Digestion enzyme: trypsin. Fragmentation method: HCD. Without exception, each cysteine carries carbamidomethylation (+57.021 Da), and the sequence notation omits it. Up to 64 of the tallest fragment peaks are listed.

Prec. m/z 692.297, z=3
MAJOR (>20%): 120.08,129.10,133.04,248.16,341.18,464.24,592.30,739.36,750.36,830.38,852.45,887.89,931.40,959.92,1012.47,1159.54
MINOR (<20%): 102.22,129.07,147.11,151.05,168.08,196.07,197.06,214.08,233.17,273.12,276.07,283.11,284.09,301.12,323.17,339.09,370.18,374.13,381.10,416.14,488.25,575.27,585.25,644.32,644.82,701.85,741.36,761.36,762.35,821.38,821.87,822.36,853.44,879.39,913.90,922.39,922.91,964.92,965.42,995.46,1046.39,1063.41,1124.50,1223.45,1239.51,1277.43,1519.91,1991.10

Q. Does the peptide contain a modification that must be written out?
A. Yes, modified as follows: acetylation on the N-terminus.

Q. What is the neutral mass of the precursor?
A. Multiplying (m/z − 1.00728) by 3 gives a neutral mass of 2073.869 Da.

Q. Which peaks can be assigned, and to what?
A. y1 (147.11); y2 (248.16); y4 (464.24); y5 (592.30); y6 (739.36); y6++ (370.18); y7 (852.45); y8 (1012.47); y9 (1159.54); y10++ (644.32); y11++ (701.85); y12++ (750.36); y13++ (830.38); y14++ (887.89); y15++ (931.40); y16++ (959.92); b2 (214.08); b3 (301.12); b4 (416.14); b9 (1063.41); b10 (1223.45); y1-H2O (129.10); y5-NH3 (575.27); y8-NH3 (995.46); y12-H2O++ (741.36); y13-H2O++ (821.38); y13-NH3++ (821.87); y14-NH3++ (879.39); y15-H2O++ (922.39); y15-NH3++ (922.91); b2-H2O (196.07); b2-NH3 (197.06); b3-H2O (283.11); b3-NH3 (284.09); b9-NH3 (1046.39); a1 (129.07); a3 (273.12); internal DC (276.07); internal PDK (341.18); internal PDKF (488.25); F immonium (120.08); C(cam) immonium (133.04); y10++ isotope (644.82)

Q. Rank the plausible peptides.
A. [Acetyl]-NGSDCPDKFCLFQSETK - confident, 99%